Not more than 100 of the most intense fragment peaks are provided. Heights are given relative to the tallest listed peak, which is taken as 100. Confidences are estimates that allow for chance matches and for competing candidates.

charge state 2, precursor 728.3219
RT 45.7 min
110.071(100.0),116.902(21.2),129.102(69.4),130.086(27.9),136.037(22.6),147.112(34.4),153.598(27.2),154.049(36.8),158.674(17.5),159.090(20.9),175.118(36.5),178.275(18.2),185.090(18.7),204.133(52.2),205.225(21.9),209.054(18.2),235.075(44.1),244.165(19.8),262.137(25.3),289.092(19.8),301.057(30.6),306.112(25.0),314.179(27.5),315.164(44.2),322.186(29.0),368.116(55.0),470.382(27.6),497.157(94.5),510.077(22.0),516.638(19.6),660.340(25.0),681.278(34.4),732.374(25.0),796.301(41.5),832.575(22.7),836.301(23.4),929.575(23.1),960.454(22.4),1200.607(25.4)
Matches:
1. DDHEALDWAAQGK | 99%
Mods: none; Monoisotopic mass: 1454.6426 Da; Explained intensity: 49%; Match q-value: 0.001; Source protein: DUF1015 domain-containing protein (NITMOv2_3738, A0A0K2GH05); Precursor neutral mass: 1454.629 Da
Assignments: Imm-H at 110.071 | b(4) at 497.157 | y(1)-H2O at 129.102 | b(3) at 368.116 | y(2) at 204.133 | y(3)-NH3 at 315.164 | b(7) at 796.301 | b(6) at 681.278 | y(1) at 147.112 | y(1)-NH3 at 130.086 | y(3)-H2O at 314.179 | y(6) at 660.340 | Imm-W at 159.090

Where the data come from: Origin (species): Nitrospira moscoviensis. Cleaved with trypsin. Mass spectrometer: Q Exactive.